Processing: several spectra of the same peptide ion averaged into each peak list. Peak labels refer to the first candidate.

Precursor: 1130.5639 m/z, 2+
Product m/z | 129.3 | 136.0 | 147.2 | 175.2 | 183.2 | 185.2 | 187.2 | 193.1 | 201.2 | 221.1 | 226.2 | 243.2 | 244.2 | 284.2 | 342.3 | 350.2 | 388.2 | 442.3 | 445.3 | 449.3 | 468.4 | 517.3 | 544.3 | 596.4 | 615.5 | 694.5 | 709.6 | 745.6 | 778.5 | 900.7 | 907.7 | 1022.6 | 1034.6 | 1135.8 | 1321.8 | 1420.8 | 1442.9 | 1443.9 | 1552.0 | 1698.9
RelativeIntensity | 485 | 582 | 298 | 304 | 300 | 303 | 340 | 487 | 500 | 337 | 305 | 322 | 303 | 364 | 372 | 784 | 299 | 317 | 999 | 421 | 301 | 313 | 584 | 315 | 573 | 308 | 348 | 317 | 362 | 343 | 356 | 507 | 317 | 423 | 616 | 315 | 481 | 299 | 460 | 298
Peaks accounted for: 147.2 (y1), 388.2 (y3), 445.3 (y4), 615.5 (y6), 778.5 (y7), 907.7 (y8), 1022.6 (y9), 1135.8 (y10), 1321.8 (y12), 1420.8 (y13), 1552.0 (y14), 221.1 (b2), 350.2 (b3), 449.3 (b4), 709.6 (b6), 193.1 (a2), 544.3 (y5 or b5-H2O), 1698.9 (y15 or b15-H2O), 136.0 (Imm-Y)
Shortlist:
1) GYEVLFMVDAIDEYAVGQLK, 99%
Modifications: none
Elemental formula: C104H158N22O32S
Source protein: Heat shock protein 82 (HSP82, Q08277)
Position in protein: 501-520
Order not shown by the fragments: G1-Y2, L5-F6, D9-A10, A15-V16, Q18-L19

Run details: Taxon: Zea mays. Fragmentation by HCD. Expect fragment mass errors of up to 0.5 m/z.